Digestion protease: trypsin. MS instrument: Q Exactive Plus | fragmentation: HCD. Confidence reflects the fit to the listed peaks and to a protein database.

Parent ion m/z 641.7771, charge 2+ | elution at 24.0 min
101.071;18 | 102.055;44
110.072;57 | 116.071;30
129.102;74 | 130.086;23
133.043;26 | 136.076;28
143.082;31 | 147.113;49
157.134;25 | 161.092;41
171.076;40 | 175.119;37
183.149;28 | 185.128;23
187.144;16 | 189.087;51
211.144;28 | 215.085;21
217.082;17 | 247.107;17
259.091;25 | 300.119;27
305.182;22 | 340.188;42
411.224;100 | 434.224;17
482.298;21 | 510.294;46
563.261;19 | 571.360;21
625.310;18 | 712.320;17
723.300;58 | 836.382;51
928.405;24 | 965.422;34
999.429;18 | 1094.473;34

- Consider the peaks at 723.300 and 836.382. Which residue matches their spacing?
  A gap of 113.082 fits leucine or isoleucine (L/I), residue mass 113.084.

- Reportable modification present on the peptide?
  Yes, as follows: carbamidomethylation on C6.

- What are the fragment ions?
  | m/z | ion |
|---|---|
| 102.055 | E immonium |
| 129.102 | y1-H2O |
| 130.086 | y1-NH3 |
| 133.043 | C(cam) immonium |
| 147.113 | y1 |
| 161.092 | a2 |
| 171.076 | b2-H2O |
| 189.087 | b2 |
| 300.119 | b3-H2O |
| 305.182 | y3 |
| 434.224 | y4 |
| 563.261 | y5 |
| 723.300 | y6 |
| 836.382 | y7 |
| 965.422 | y8 |
| 1094.473 | y9 |

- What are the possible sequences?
  STEELC(cam)EESAK
Probability: 99%
Other contenders: none

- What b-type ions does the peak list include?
  b2.

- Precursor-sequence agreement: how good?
  A theoretical m/z of 641.7770 puts the error at +0.1 ppm.

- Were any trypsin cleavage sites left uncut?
  No, none.

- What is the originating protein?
  Kinase, SCY1 (GL50803_008805, A8BGL6, Giardia intestinalis), residues 289 to 299.